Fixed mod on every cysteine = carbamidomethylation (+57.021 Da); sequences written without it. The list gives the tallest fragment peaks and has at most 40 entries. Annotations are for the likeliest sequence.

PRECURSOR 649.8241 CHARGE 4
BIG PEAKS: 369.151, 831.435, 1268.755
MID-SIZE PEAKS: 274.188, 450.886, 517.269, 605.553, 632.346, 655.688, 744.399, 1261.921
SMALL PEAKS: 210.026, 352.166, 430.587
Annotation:
y2 +VR 274.188
y4 +QD 517.269
y7 +GGI 744.399
y8 +S 831.435
Match: LTCISPYSAAIALGSEMSGGIQDVR
Estimated probability: 60%
Competing matches: none

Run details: The peptides come from proteins digested with trypsin. Measurements were performed with Q Exactive as the instrument.